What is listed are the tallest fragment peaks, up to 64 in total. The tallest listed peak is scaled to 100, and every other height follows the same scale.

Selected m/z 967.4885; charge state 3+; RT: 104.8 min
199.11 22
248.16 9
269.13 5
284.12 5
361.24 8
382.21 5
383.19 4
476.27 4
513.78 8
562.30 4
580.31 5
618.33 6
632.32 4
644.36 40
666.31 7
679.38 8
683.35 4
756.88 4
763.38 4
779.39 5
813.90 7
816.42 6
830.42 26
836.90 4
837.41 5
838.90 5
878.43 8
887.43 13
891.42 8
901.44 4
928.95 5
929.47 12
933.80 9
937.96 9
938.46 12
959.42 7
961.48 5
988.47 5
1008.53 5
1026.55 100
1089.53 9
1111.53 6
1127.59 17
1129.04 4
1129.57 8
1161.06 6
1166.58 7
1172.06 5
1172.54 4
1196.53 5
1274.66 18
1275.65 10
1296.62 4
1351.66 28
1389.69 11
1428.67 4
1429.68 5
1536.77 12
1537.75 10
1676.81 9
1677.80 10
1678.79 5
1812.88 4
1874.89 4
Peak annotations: y10+ = 1026.55, y6+ = 644.36, y25++ = 1351.66, y8+ = 830.42, b2+ = 199.11, y12+ = 1274.66, y11+ = 1127.59, b16++ = 887.43, y14+ = 1536.77, b17++ 13C = 938.46, y13+ = 1389.69, y26+++ = 933.80, b17++ = 937.96, b11+ = 1089.53, y2+ = 248.16, y3+ = 361.24, y10++ = 513.78, b16-H2O++ = 878.43, b7+ = 679.38, b15++ = 813.90, y20++ = 1111.53, y21++ = 1161.06, PGNIVH internal = 618.33, b8+ = 816.42, y10-H2O+ = 1008.53, GEP internal = 284.12, p-H2O+++ = 961.48, b6+ = 580.31, PGNI internal = 382.21, b17-H2O++ = 928.95, PGN internal = 269.13, PVGE internal = 383.19, b21++ = 1129.04, b17+ = 1874.89, b6-H2O+ = 562.30, y4+ = 476.27
Top candidate: TPPGNIVHTGDFKFDFTPVGEPADLTK (99%)
Modified residues: none | Molecular formula: C133H198N32O41 | Theoretical neutral mass: 2899.4392 Da | Cleavages seen: 16 of 26 | Taxon: Bacillus atrophaeus

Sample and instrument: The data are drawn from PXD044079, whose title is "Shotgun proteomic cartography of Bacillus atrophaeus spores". organism=Bacillus atrophaeus ATCC 9372. The protease used was trypsin. Recorded on Q Exactive HF.